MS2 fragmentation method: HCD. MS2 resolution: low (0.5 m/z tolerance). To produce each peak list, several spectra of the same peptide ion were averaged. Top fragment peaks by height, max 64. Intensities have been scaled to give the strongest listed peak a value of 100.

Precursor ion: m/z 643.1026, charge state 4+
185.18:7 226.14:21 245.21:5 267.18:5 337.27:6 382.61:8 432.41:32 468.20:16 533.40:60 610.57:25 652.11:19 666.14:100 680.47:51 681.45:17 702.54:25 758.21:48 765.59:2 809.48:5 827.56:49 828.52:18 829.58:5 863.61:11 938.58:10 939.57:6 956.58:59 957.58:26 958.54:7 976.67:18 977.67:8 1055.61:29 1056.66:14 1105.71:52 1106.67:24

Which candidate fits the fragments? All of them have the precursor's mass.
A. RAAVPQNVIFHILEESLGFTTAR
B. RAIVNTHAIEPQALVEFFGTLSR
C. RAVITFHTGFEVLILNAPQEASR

It's B: RAIVNTHAIEPQALVEFFGTLSR.

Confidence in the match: firm
Ions assigned:
245.21: y2-NH3+
267.18: y5++
432.41: b8++
468.20: b13+++
533.40: y5+
666.14: b12++
680.47: y6+
681.45: y6+ isotope
758.21: b14++
809.48: y7-H2O+
827.56: y7+
828.52: y7+ isotope
863.61: b8+
938.58: y8-H2O+
956.58: y8+
957.58: y8+ isotope
976.67: b9+
977.67: b9+ isotope
1055.61: y9+
1056.66: y9+ isotope
1105.71: b10+
1106.67: b10+ isotope